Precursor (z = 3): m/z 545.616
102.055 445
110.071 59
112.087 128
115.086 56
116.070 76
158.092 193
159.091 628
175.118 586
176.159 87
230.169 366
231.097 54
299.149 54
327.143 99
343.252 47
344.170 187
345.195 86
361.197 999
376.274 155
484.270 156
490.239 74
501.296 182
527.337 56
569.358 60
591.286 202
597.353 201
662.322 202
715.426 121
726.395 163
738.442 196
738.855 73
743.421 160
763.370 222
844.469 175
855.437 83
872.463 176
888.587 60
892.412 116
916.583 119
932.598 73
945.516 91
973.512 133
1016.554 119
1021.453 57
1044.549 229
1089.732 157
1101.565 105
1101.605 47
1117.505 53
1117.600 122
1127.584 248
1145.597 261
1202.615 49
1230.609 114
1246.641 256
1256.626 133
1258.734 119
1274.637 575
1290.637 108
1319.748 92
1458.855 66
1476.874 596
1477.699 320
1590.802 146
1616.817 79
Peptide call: [TMT6plex]-DRLEETATEWR (0.99)
Modified residues: a TMT 6/10/11-plex tag on the N-terminus; Elemental formula: C67[13C]4H112N19[15N]O24; Cleavages seen: 10 of 10; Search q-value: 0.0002; Protein match: Dystrophin (NEMVEDRAFT_v1g105253, A7S5C8); Position in protein: 59-69
Fragment ions: y2 (361.197) | W immonium (159.091) | y1 (175.118) | b9 (1274.637) | E immonium (102.055) | tag ion (230.169) | b8 (1145.597) | a9 (1246.641) | b8-18 (1127.584) | b7 (1044.549) | y6 (763.370) | y4 (591.286) | y5 (662.322) | b3-17 (597.353) | y1-17 (158.092) | y2-17 (344.170) | b2 (501.296) | b5 (872.463) | a5 (844.469) | b4-17 (726.395) | b4 (743.421) | b2-17 (484.270) | b9-18 (1256.626) | b6 (973.512) | R-17 immonium (112.087) | a8 (1117.600) | a4 (715.426) | a7 (1016.554) | y7 (892.412) | y10 (1290.637) | a6 (945.516) | b1 (345.195) | b5-17 (855.437) | y3 (490.239) | y8 (1021.453) | internal-ET (231.097) | y9-17 (1117.505)

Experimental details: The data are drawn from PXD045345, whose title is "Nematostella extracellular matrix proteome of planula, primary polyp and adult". Biological source: Nematostella vectensis. Recorded for this sample: material: decellularized mesoglea (extracellular matrix). Digested with trypsin. Instrument = Q Exactive.